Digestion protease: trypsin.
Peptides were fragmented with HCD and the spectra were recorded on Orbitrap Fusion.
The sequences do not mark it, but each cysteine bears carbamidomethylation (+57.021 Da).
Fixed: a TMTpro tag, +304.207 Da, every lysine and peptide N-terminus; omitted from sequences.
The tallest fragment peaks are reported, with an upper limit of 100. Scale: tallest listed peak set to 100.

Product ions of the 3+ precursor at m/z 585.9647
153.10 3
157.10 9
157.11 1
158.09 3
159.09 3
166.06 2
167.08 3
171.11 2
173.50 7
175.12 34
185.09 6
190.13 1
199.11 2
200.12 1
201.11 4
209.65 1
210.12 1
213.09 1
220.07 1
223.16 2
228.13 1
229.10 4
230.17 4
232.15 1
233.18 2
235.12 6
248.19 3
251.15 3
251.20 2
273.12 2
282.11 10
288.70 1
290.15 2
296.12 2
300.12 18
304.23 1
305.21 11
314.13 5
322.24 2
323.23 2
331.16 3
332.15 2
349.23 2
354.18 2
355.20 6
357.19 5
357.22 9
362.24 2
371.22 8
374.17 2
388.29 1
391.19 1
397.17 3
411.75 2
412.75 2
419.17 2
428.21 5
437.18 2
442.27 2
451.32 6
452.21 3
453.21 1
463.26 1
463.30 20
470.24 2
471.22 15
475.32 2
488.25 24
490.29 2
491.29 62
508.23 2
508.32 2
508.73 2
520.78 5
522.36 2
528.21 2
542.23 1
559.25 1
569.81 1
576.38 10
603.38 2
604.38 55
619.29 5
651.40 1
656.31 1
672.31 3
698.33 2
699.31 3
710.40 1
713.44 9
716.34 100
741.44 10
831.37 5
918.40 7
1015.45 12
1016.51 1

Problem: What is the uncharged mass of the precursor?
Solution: Result 1754.872 Da; calc: (m/z − 1.00728) × 3.

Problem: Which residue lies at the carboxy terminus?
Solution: Residue: arginine (R).

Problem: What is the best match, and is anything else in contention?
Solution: WLHPSDPMPTDR
How sure: 99%
Competing matches: n/a

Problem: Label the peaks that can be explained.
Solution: 157.10 [internal-PS-CO], 157.11 [y1-H2O], 158.09 [y1-NH3], 159.09 [imm W], 167.08 [internal-PS-H2O], 171.11 [internal-PT-CO], 175.12 [y1], 185.09 [internal-PS], 199.11 [internal-PT], 201.11 [internal-PM-CO], 213.09 [internal-DP], 223.16 [internal-LH-CO], 229.10 [internal-PM], 235.12 [internal-HP], 251.15 [internal-LH], 273.12 [y2-NH3], 282.11 [internal-PSD-H2O], 290.15 [y2], 296.12 [internal-PTD-H2O], 300.12 [internal-PSD], 305.21 [tag ion], 314.13 [internal-PTD], 371.22 [b3^2], 374.17 [y3-NH3], 391.19 [y3], 397.17 [internal-PSDP], 437.18 [internal-HPSD], 463.26 [b5^2], 463.30 [a1], 470.24 [y4-H2O], 471.22 [y4-NH3], 488.25 [y4], 491.29 [b1], 508.23 [y9^2], 508.73 [y9^2 isotope], 520.78 [b6^2], 528.21 [internal-PSDPM], 542.23 [internal-PMPTD], 576.38 [a2], 604.38 [b2], 619.29 [y5], 698.33 [y6-H2O], 699.31 [y6-NH3], 713.44 [a3], 716.34 [y6], 741.44 [b3], 831.37 [y7], 918.40 [y8], 1015.45 [y9]

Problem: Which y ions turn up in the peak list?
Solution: y1, y2, y3, y4, y5, y6, y7, y8 and y9.

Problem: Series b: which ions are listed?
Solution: b1, b2, b3, b5 and b6.

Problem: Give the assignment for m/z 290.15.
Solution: The ion y2 accounts for m/z 290.15: the last 2 residues (DR), charge 1+.

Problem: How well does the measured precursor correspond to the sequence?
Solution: Compared with the calculated m/z (585.9651), the error amounts to -0.7 ppm.